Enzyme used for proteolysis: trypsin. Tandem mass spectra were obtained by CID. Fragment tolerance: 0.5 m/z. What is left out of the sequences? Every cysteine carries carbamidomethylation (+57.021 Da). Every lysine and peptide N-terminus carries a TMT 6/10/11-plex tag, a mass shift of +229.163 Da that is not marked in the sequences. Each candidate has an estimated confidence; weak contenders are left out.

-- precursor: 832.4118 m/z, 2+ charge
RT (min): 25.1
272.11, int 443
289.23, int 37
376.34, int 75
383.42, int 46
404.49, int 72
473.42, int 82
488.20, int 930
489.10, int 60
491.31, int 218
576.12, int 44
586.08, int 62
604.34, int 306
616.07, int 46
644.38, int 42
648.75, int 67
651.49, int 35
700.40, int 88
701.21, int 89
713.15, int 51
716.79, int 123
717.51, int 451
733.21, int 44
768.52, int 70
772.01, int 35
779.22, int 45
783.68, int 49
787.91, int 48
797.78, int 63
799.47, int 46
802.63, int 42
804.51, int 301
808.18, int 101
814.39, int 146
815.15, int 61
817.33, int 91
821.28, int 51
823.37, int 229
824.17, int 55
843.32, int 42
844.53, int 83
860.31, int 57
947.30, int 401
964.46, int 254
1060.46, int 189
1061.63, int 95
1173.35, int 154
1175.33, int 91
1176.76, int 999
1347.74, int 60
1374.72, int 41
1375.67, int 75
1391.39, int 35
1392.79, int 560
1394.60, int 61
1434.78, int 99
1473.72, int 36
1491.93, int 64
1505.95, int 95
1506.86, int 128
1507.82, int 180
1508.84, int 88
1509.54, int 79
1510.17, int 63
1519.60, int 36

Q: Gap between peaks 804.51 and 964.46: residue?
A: The gap comes to 159.95. The residue that fits is cysteine (C) with carbamidomethylation, residue mass 160.03.

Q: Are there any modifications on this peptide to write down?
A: The answer is no.

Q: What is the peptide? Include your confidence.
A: SSSLLSCPDSEPR
Estimated probability: 0.99

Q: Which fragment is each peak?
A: y2+ (272.11); y4+ (488.20); y6+ (700.40); y7+ (860.31); y8+ (947.30); y9+ (1060.46); y10+ (1173.35); y12+ (1347.74); b3+ (491.31); b4+ (604.34); b5+ (717.51); b6+ (804.51); b7+ (964.46); b9+ (1176.76); b11+ (1392.79); y7-NH3+ (843.32); b3-H2O+ (473.42); b11-H2O+ (1374.72); a1+ (289.23); a2+ (376.34); p-H2O++ (823.37); y4+ iso1 (489.10)

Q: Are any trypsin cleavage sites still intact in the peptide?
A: Count: 0.

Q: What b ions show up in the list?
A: b3, b4, b5, b6, b7, b9 and b11.